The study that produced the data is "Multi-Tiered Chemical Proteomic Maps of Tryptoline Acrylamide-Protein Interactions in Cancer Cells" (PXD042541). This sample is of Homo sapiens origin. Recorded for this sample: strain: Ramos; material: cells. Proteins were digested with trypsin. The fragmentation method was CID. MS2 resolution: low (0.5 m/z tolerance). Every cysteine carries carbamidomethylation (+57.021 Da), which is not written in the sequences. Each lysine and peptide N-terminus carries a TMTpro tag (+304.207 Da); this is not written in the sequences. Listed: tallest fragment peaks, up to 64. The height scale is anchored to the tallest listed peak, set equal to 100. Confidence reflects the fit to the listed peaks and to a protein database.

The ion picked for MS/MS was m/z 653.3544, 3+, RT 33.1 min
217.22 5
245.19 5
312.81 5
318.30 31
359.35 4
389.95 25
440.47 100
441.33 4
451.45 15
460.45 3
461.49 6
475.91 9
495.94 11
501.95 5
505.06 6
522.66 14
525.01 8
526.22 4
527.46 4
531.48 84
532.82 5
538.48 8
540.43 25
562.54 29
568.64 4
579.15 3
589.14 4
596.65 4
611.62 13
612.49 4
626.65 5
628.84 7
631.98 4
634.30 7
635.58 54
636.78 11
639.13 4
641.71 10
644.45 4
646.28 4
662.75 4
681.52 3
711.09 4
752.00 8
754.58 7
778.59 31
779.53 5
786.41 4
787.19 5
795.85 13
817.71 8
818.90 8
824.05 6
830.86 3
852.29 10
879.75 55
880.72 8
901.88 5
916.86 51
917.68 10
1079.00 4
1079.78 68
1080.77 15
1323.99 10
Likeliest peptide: AESSQNSAPFPSK
Est. probability: 99%
Modified residues: only the fixed ones
Monoisotopic mass: 1957.0402 Da
Matched intensity: 59%
Backbone bonds with an ion: 7 of 12
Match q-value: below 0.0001
Neutral mass: 1957.041 Da
Annotation:
| m/z | ion |
|---|---|
| 451.45 | y1 |
| 538.48 | y2 |
| 635.58 | y3 |
| 318.30 | y3++ |
| 879.75 | y5 |
| 440.47 | y5++ |
| 475.91 | y6++ |
| 461.49 | b6++ |
| 505.06 | b7++ |
| 1079.78 | b8 |
| 540.43 | b8++ |
| 589.14 | b9++ |
| 1323.99 | b10 |
| 662.75 | b10++ |
| 711.09 | b11++ |
| 754.58 | b12++ |
| 495.94 | b7-H2O++ |
| 531.48 | b8-H2O++ |
| 636.78 | y3 iso1 |
| 880.72 | y5 iso1 |
| 1080.77 | b8 iso1 |